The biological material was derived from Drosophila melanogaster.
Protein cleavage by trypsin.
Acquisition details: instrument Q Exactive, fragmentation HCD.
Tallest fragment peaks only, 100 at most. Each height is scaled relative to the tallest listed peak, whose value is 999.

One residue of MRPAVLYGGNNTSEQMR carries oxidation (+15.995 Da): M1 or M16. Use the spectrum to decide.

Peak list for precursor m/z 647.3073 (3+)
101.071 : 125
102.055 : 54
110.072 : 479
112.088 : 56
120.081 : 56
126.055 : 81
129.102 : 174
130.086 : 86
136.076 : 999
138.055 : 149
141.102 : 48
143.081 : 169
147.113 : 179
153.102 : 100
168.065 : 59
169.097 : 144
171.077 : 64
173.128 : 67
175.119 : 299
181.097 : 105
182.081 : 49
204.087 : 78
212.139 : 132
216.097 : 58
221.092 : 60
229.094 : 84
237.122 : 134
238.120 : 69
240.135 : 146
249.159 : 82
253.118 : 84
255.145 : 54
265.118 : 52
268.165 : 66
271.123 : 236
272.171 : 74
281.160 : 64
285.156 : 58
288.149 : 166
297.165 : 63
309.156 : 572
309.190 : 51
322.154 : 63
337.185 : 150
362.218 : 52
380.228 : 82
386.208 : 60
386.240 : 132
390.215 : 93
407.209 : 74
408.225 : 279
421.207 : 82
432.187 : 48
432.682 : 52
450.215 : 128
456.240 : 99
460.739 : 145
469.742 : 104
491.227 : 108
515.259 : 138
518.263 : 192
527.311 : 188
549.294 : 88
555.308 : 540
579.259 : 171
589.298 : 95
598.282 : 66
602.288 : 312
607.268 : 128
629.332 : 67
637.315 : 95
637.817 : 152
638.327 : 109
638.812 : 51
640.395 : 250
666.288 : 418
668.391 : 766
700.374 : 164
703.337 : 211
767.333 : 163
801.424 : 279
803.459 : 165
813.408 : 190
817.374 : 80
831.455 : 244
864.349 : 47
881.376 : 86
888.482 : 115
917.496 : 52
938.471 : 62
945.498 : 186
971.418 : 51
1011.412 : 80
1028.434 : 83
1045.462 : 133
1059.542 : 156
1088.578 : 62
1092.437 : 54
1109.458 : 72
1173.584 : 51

Modification site M16, peptide MRPAVLYGGNNTSEQM[+15.9949]R. ion(s): b5 at 555.308, y5 at 666.288 and b6 at 668.391 | fits: M16 | does not fit: M1.

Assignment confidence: confident, 99%
Assigned peaks:
- Imm-Q, 101.071
- Imm-E, 102.055
- Imm-R-NH3, 112.088
- Imm-Y, 136.076
- y1, 175.119
- internal-GGN, 229.094
- internal-PAV, 268.165
- b2-NH3, 271.123
- b2, 288.149
- y2, 322.154
- y7-H2O^2+, 432.187
- y7-NH3^2+, 432.682
- y3, 450.215
- b4, 456.240
- y4-CH4SO, 515.259
- a5, 527.311
- b5, 555.308
- y4, 579.259
- y5-CH4SO, 602.288
- b12^2+, 637.817
- a6, 640.395
- y5, 666.288
- b6, 668.391
- y6-CH4SO, 703.337
- y6, 767.333
- a7, 803.459
- b7, 831.455
- y7-NH3, 864.349
- y7, 881.376
- b8, 888.482
- b9, 945.498
- y10-CH4SO, 1045.462
- b10, 1059.542
- y10-NH3, 1092.437
- y10, 1109.458
- b11, 1173.584